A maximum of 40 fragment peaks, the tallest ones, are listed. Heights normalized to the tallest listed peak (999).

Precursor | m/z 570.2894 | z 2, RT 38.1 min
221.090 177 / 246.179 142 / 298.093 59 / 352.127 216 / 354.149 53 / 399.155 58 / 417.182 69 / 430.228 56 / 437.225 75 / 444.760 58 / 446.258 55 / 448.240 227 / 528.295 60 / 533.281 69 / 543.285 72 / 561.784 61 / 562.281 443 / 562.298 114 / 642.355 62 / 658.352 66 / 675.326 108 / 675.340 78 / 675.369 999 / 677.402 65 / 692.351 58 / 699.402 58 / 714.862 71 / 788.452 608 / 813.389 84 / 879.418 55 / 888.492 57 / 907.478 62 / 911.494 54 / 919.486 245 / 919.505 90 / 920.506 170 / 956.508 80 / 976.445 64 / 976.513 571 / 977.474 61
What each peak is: y2 +VK = 246.179, y4 +SD = 448.240, y5 +N = 562.281, y6 +L = 675.369, y7 +L = 788.452, y8 +M = 919.486, y9 +G = 976.513, b2 +YG = 221.090, b3 +M = 352.127, b6 +LLN = 692.351, y4-H2O = 430.228, y6-NH3 = 658.352, b6-NH3 = 675.326, b9-NH3 = 976.445, precursor-NH3++ = 561.784
Peptide candidates:
#1 YGMLLNSDVK | high, 99%
Modifications: none
Molecular formula: C50H82N12O16S
Error: -4.4 ppm
Explained intensity: 69%
Bonds covered: 7 of 9
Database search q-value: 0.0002
Order not fixed by the main ion series: S7-D8, V9-K10

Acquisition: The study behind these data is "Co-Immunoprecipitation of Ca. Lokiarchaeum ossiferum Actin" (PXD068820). Species of origin: Candidatus Lokiarchaeum ossiferum. Proteolysis: trypsin. Recorded on timsTOF HT.